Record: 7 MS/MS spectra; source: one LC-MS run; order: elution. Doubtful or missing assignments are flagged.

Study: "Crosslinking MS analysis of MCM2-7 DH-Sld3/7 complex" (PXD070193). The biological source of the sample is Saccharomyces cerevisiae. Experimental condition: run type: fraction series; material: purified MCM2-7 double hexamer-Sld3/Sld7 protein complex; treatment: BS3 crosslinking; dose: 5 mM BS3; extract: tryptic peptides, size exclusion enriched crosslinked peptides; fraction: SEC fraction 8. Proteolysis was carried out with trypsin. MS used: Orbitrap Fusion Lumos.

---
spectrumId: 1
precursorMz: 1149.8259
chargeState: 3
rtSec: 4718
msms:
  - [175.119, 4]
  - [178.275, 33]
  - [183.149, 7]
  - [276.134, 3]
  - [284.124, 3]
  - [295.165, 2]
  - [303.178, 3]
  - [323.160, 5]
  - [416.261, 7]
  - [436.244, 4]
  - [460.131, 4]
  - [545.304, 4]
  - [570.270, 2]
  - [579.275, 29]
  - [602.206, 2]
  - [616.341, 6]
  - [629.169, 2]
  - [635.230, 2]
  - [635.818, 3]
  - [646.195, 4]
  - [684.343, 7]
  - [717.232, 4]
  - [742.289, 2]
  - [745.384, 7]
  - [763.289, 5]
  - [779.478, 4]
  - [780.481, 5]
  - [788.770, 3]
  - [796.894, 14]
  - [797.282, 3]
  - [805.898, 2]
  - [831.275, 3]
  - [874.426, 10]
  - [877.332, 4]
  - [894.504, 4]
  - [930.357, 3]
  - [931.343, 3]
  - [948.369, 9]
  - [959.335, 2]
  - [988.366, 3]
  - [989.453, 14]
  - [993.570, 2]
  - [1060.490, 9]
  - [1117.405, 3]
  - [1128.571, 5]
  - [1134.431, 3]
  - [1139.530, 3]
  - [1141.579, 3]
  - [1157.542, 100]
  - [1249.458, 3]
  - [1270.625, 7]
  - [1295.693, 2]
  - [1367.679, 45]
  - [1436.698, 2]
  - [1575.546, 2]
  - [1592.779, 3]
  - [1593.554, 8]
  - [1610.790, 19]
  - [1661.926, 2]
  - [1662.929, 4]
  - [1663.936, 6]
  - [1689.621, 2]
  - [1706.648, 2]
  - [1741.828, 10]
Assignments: y1 +R = 175.119, y2 +Q = 303.178, y3 +L = 416.261, y4 +E = 545.304, y5 +A = 616.341, y6 +E = 745.384, y7 +E = 874.426, y8 +D = 989.453, y9 +A = 1060.490, y10 +P = 1157.542, y10^2 = 579.275, y11 +L = 1270.625, y11^2 = 635.818, y12 +P = 1367.679, y12^2 = 684.343, y10-18 = 1139.530, y10-18^2 = 570.270, y13-18 = 1436.698, internal FQ = 276.134, internal PAD = 284.124, internal DDND = 460.131
Proposed sequence: RFQDDEQNAGEDDNDIMSPLPADEEAELQR
P(correct): 0.90

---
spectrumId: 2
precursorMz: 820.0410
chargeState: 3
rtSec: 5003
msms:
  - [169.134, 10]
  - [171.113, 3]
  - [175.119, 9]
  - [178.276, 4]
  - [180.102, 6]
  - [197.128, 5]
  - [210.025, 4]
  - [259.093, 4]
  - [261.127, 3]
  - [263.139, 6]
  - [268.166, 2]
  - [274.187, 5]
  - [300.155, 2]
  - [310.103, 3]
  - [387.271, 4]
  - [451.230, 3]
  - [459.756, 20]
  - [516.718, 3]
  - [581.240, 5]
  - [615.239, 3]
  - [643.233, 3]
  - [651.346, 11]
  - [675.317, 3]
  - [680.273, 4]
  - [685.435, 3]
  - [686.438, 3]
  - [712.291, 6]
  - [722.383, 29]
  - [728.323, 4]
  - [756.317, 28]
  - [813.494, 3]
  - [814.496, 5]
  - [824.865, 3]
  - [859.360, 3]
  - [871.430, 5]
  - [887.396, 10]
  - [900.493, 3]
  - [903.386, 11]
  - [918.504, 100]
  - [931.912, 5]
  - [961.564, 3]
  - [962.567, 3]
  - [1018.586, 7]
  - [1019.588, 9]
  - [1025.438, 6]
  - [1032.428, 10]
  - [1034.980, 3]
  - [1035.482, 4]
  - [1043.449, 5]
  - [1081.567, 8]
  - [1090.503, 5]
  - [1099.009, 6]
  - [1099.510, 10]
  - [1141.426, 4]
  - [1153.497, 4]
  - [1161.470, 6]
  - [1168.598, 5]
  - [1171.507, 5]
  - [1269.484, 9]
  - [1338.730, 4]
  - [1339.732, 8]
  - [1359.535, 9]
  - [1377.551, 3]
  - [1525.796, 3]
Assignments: y1 +R = 175.119, y3 +FE = 451.230, y5 +SL = 651.346, y6 +A = 722.383, y8 +PV = 918.504, y8^2 = 459.756, y9 +Y = 1081.567, y10 +S = 1168.598, b2 +LM[Oxidation] = 261.127, b5 +QTE[Cation:Al] = 643.233, b6 +I = 756.317, b7 +F = 903.386, b8 +E = 1032.428, b9 +E = 1161.470, b11 +ES = 1377.551, y8-18 = 900.493, b2-64 = 197.128, b11-18 = 1359.535, a5 = 615.239, a6 = 728.323, internal VA = 171.113, internal EE = 259.093, internal PVA = 268.166
Proposed sequence: LM[Oxidation]QTEIFEEESYPVASLFER with an aluminium ion in place of three protons (+23.958 Da) (unlocalised)
P(correct): 0.90

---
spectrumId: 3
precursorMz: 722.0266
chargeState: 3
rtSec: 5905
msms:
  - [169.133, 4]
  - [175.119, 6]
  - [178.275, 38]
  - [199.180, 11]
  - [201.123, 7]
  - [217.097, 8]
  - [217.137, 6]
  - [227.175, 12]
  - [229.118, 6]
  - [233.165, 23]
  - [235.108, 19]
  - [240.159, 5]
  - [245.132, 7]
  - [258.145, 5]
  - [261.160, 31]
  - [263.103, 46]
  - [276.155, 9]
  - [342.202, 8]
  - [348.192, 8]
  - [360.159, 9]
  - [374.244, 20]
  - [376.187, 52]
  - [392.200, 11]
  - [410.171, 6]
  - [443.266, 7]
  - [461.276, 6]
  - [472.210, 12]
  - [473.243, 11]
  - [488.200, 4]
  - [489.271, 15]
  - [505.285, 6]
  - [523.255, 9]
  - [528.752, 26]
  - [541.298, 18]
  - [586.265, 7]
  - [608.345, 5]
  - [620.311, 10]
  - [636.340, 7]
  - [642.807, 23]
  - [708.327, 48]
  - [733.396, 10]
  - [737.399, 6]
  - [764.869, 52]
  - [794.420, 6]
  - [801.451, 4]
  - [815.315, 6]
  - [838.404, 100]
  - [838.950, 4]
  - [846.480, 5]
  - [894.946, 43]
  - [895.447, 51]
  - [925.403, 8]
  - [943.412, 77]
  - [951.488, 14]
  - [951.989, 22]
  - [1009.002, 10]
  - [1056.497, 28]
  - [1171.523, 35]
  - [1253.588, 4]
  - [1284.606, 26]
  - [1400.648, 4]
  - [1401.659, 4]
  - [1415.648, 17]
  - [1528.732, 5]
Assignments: y2 +EK = 276.155, y4 +D[Dehydrated]D = 488.200, y8 = 943.412, y8^2 = 472.210, y9 +I = 1056.497, y9^2 = 528.752, y10 +D = 1171.523, y10^2 = 586.265, y11 +L = 1284.606, y11^2 = 642.807, y12 +M = 1415.648, y12^2 = 708.327, y13 +L = 1528.732, y13^2 = 764.869, y14^2 +F = 838.404, y15^2 +L = 894.946, y16^2 +I = 951.488, y17^2 +D = 1009.002, b2 +FD = 263.103, b3 +I = 376.187, b4 +L = 489.271, b5 +F = 636.340, y2-18 = 258.145, y8-18 = 925.403, a2 = 235.108, a3 = 348.192, a4 = 461.276, a5 = 608.345, internal IL-28 = 199.180, internal DI-28 = 201.123, internal LM-28 = 217.137, internal IL = 227.175, internal DI = 229.118, internal LF-28 = 233.165, internal LM = 245.132, internal LF = 261.160, internal DIL = 342.202, internal MLD = 360.159, internal ILF = 374.244, internal FLM = 392.200, internal LMLD = 473.243, internal LFLM = 505.285, y15^2 13C = 895.447, y16^2 13C = 951.989
Proposed sequence: FDILFLMLDIPSRDD[Dehydrated]DEK
P(correct): 0.30
Also possible: FDILFLMLDIPSRDDD[Dehydrated]EK (0.30); FDILFLMLDIPSRD[Dehydrated]DDEK (0.20); FDILFLMLDIPS[Dehydrated]RDDDEK (0.10)

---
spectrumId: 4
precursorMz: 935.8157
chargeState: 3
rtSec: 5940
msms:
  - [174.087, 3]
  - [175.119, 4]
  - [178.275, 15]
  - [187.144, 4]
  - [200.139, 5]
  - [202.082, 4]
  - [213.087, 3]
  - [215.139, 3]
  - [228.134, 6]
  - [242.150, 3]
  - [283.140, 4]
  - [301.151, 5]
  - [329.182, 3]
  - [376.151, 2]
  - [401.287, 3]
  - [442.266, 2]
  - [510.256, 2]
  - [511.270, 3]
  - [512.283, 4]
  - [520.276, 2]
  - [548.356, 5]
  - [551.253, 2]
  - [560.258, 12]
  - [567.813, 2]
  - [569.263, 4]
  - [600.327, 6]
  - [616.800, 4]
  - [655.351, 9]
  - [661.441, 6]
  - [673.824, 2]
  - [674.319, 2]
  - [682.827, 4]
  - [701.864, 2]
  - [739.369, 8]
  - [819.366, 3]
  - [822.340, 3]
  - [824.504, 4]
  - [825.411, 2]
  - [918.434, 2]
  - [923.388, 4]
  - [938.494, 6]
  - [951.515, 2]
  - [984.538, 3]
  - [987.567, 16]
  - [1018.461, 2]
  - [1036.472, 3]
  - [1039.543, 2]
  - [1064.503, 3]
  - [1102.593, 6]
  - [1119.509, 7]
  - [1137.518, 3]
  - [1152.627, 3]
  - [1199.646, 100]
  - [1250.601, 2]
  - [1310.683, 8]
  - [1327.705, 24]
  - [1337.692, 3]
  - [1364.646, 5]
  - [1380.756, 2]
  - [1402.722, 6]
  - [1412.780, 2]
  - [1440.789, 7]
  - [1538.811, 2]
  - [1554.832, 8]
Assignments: y1 +R = 175.119, y3 +LL = 401.287, y4 +F = 548.356, y5 +L = 661.441, y6 +Y = 824.504, y7 +Y = 987.567, y8 +D = 1102.593, y9 +P = 1199.646, y9^2 = 600.327, y10 +Q = 1327.705, y11 +I = 1440.789, y12 +N = 1554.832, b2 +NS = 202.082, b3 +V = 301.151, b7 = 822.340, b8 +T = 923.388, b9 +L = 1036.472, b10 +T = 1137.518, b10^2 = 569.263, b11 +L = 1250.601, b12 +N = 1364.646, b12^2 = 682.827, b13^2 +I = 739.369, y10-17 = 1310.683, y10-18^2 = 655.351, b3-18 = 283.140, b5-98 = 512.283, b8-98 = 825.411, b9-98 = 938.494, b9-18 = 1018.461, b10-98 = 1039.543, b10-18 = 1119.509, b10-98^2 = 520.276, b10-18^2 = 560.258, b11-98 = 1152.627, b11-18^2 = 616.800, b12-18^2 = 673.824, b12-17^2 = 674.319, a2 = 174.087, prec^2 = 1402.722, internal TL-28 = 187.144, internal LN-28 = 200.139, internal PD = 213.087, internal TL = 215.139, internal LN = 228.134, internal IQ = 242.150, internal TLN = 329.182, internal PDY = 376.151, internal LTLN = 442.266
Proposed sequence: NSVKT[Phospho]PDTLTLNIQPDYYLFLLR via the M+1 peak
P(correct): 0.98

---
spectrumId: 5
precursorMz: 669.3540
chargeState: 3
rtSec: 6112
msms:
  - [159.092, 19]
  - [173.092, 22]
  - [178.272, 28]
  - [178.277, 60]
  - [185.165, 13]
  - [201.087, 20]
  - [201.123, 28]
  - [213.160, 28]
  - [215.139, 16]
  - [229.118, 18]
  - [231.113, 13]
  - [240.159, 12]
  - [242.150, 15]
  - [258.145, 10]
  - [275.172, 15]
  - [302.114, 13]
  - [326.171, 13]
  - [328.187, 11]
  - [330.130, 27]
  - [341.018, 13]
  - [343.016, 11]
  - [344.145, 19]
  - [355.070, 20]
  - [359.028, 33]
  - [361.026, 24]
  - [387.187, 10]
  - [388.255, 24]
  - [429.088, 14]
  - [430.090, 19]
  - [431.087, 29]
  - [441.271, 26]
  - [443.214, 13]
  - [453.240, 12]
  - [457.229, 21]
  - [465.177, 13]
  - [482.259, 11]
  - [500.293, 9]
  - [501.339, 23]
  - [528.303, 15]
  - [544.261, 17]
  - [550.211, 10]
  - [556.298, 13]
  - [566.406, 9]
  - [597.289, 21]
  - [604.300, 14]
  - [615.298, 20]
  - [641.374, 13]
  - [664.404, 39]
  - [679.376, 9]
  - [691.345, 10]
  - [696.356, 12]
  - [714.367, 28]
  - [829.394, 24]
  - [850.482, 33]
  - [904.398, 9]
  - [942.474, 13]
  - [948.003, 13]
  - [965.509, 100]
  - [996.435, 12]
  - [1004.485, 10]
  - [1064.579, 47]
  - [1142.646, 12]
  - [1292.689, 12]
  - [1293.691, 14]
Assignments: y2 +QK = 275.172, y3 +L = 388.255, y4 +L = 501.339, y5 +Y = 664.404, y6 +W = 850.482, y7 +D = 965.509, y8 +V = 1064.579, y10 +DI = 1292.689, b2 +AE = 201.087, b3 +E = 330.130, b4 +L = 443.214, b5 +T = 544.261, b6 +A = 615.298, b7 +V = 714.367, b8 +D = 829.394, b9 +I = 942.474, y2-17 = 258.145, b6-18 = 597.289, b7-18 = 696.356, a2 = 173.092, internal IV-28 = 185.165, internal DI-28 = 201.123, internal IV = 213.160, internal LT = 215.139, internal DI = 229.118, internal LQ = 242.150, internal DW = 302.114, internal VDI = 328.187, internal TAVD = 387.187, internal DWY = 465.177, immonium W = 159.092, y10 13C = 1293.691
Proposed sequence: AEELTAVDIVDWYLLQK
P(correct): 0.99

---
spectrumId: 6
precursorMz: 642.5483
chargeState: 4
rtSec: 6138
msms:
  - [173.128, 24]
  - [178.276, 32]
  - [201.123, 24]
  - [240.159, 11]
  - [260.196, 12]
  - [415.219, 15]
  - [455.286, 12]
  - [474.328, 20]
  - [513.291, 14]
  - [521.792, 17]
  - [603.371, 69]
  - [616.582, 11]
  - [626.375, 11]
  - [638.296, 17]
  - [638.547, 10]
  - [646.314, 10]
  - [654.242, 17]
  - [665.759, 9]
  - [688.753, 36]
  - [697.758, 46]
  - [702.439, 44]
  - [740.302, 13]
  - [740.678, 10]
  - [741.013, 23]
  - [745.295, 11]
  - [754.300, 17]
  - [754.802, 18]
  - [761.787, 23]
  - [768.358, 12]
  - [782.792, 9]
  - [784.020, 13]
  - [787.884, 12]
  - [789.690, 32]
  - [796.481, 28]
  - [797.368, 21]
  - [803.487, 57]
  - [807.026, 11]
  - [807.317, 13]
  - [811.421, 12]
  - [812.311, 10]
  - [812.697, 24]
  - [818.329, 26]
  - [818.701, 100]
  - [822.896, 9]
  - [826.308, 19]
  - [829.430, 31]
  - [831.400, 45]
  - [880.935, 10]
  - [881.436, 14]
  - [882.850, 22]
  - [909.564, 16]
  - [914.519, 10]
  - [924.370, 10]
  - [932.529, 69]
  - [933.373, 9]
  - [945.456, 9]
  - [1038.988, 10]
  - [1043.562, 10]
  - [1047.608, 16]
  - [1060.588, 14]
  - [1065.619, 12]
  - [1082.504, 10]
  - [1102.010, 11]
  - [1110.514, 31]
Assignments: y2 +LK = 260.196, y4 +TL = 474.328, y5 +E = 603.371, y6 +V = 702.439, y7 +T = 803.487, y8 +E = 932.529, y9 +Q = 1060.588, y13^2 = 787.884, y14^2 +S = 831.400, y15^2 +V = 880.935, y16^2 +E = 945.456, y20^2 = 1110.514, b2 +IS = 201.123, b8 = 807.317, y8-18 = 914.519, y9-17 = 1043.562, y9-18^2 = 521.792, y20-17^2 = 1102.010, a2 = 173.128, prec-17^4 = 638.296, prec-17^4 13C = 638.547, y15^2 13C = 881.436
Proposed sequence: ISM[Oxidation]GSGEEVSFESLQETVETLLK with a calcium ion in place of two protons (+37.947 Da); the site is not settled
P(correct): 0.90

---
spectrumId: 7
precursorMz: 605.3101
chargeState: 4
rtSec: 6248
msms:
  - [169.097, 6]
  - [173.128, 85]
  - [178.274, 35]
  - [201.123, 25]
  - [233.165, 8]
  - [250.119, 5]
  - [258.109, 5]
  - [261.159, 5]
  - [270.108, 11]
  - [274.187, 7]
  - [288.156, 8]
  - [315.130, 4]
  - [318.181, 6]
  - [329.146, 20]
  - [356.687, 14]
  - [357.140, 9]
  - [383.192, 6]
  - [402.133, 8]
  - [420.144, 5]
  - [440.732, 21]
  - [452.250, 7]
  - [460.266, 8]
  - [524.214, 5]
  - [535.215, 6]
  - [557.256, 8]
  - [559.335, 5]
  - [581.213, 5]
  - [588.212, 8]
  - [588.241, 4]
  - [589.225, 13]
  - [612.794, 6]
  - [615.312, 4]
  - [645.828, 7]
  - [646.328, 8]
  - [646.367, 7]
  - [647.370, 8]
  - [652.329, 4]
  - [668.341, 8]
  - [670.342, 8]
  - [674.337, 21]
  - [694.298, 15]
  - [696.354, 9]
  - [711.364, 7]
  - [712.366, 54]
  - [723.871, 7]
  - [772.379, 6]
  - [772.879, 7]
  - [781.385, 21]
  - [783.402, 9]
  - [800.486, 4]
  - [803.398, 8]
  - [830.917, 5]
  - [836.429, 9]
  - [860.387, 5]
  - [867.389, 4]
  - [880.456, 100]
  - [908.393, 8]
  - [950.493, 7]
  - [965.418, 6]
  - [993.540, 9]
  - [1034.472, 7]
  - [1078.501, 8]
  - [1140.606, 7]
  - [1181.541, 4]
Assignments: y4 = 452.250, y5 +Y = 615.312, y6 +P = 712.366, y6^2 = 356.687, y7 +A = 783.402, y8 +P = 880.456, y8^2 = 440.732, y9 +L = 993.540, y10 +F = 1140.606, b2 +SL = 201.123, b3 +S = 288.156, b6 +PGD = 557.256, b7 +I = 670.342, b9 +VD[Cation:Al] = 908.393, b7-18 = 652.329, a2 = 173.128, internal PA = 169.097, internal IF-28 = 233.165, internal IF = 261.159, internal PGD = 270.108, internal GIF = 318.181, internal SPGD = 357.140, internal PGDI = 383.192
Proposed sequence: SLSPGDIVDVTGIFLPAPYTGFK with an aluminium ion in place of three protons (+23.958 Da); the site is not settled
P(correct): 0.90